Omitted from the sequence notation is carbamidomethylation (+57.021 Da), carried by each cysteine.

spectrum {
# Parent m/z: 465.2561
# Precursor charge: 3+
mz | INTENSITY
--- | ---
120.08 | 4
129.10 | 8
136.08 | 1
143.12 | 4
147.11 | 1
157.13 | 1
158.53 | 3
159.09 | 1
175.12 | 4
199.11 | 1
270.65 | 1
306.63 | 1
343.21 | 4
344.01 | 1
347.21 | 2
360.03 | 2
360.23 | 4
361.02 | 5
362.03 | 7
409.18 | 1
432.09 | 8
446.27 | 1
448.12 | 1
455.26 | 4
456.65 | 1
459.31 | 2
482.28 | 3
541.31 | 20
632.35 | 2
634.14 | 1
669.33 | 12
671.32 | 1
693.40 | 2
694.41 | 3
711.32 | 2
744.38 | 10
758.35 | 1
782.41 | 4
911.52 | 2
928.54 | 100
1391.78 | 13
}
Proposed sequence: TRGGAPELAPTPAR
Certainty: 90%
Modifications: none
Formula: C59H100N20O19
Monoisotopic mass: 1392.7474 Da
Mass error: -0.6 ppm
Share of listed intensity explained: 18%
Cleavages seen: 6 of 13
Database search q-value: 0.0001
From protein: Protein sprouty homolog 4 (SPRY4, Q9C004)
Residues: 67-80
Stretches of unproven order: T1-P6, P10-T11, P12-A13
Annotated peaks: 175.12 y1, 343.21 y3, 541.31 y5, 270.65 b6++, 669.33 b7, 782.41 b8

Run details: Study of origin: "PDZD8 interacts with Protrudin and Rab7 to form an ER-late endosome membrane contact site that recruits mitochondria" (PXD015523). The sample originates from Homo sapiens. Enzyme: trypsin. Instrument | Q Exactive Plus. Fragments with a clear isotope pattern were recalculated as singly charged ions.